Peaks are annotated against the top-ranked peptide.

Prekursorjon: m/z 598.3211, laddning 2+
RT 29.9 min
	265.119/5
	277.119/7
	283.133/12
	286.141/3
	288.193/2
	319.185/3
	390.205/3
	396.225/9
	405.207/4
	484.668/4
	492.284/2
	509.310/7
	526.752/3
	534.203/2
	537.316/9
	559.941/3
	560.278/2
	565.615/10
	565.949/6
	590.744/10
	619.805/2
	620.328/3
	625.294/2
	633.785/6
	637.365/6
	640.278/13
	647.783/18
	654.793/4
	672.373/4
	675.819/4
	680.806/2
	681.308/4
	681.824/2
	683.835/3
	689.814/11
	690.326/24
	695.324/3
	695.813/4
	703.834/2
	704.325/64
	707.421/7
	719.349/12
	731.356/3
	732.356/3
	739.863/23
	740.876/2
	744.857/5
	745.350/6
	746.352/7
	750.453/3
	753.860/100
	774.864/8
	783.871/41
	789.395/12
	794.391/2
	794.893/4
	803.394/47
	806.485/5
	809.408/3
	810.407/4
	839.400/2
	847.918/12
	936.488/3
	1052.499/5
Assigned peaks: 265.119 (y2-H2O); 283.133 (y2); 396.225 (b4); 620.328 (b6-NH3); 637.365 (b6); 672.373 (y5); 750.453 (b7); 936.488 (y8-H2O)
Best match: IQPGQIIYTY - 75%; or another sequence or form - 25%
Measured neutral mass: 1194.628 Da

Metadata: The sample comes from Myxococcus xanthus DK 1622. The sample: strain: DK1622 background; material: cells. The sample was digested using trypsin. The instrument was Orbitrap Exploris 480, and the fragmentation method was HCD.